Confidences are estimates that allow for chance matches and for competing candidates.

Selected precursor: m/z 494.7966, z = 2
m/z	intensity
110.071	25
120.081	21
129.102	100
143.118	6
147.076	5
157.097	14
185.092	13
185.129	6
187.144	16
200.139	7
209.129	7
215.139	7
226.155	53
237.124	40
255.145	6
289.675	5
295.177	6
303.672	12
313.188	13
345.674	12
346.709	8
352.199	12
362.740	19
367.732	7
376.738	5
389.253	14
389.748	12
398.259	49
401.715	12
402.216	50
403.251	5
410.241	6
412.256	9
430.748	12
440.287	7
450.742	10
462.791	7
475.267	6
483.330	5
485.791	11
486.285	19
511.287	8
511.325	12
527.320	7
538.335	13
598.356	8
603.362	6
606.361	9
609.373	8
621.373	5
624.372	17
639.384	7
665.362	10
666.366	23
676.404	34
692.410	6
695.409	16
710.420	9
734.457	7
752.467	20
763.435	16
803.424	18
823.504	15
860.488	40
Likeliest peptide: KPSPKTIAF
Conf.: high
Lower-ranked matches: none found
PTMs: none
Formula: C47H77N11O12
Calculated monoisotopic mass: 987.5753 Da
Precursor mass error: +3.4 ppm
Explained intensity: 43%
Bond coverage: 8 of 8
Taxon: Homo sapiens
Stretches of unproven order: none
Fragment matches: 226.155 b2, 860.488 y8, 237.124 y2, 676.404 y6, 120.081 immonium F, 752.467 b7, 486.285 p-NH3++, 624.372 int(PSPKTI), 763.435 y7, 823.504 b8, 313.188 b3, 538.335 b5, 430.748 y8++, 511.325 int(PKTIA), 485.791 p-H2O++, 412.256 b8++, 511.287 int(PSPKT), 639.384 b6, 209.129 b2-NH3, 734.457 b7-H2O, 367.732 b7-H2O++, 440.287 int(PKTI), 410.241 b4, 295.177 b3-H2O, 403.251 b8-H2O++, 376.738 b7++, 621.373 b6-H2O

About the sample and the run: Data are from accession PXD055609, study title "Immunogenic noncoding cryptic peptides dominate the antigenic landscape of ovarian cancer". Sample: Homo sapiens. Recorded for this sample: clinical group: metastatic ovarian cancer; extract: HLA class I immunopeptidome. Peptides analyzed as is, no protease digest. MS2 spectra: HCD, acquired on Orbitrap Eclipse.